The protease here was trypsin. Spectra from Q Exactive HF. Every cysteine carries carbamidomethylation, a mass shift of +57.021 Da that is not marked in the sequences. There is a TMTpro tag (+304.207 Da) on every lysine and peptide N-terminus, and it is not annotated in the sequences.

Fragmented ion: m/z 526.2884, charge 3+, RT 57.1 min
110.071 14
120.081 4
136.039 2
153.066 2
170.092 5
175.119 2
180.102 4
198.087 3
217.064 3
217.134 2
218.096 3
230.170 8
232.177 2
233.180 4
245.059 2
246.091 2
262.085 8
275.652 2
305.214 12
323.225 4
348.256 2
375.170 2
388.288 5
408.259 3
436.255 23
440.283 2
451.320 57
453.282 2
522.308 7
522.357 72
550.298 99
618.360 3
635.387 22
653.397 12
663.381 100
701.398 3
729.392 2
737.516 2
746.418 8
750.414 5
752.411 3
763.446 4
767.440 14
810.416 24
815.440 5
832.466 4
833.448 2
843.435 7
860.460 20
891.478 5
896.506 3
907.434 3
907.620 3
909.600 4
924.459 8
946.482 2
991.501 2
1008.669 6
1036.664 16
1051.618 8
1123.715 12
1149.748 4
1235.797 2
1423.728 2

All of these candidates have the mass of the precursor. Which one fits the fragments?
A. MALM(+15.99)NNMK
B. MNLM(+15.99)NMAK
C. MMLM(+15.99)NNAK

MNLM(+15.99)NMAK, choice B. Matched b and y ions by option: 2 for A, 9 for B and 3 for C.

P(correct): 0.99
Peak labels: 451.320 (y1), 522.357 (y2), 653.397 (y3), 767.440 (y4), 436.255 (b1), 550.298 (b2), 663.381 (b3), 810.416 (b4), 924.459 (b5), 750.414 (y4-NH3), 746.418 (b4-CH4SO), 860.460 (b5-CH4SO), 907.434 (b5-NH3), 991.501 (b6-CH4SO), 408.259 (a1), 522.308 (a2), 635.387 (a3), 218.096 (int NM-CO), 246.091 (int NM), 262.085 (int M(+15.99)N), 375.170 (int NLM(+15.99)), 305.214 (cleaved tag)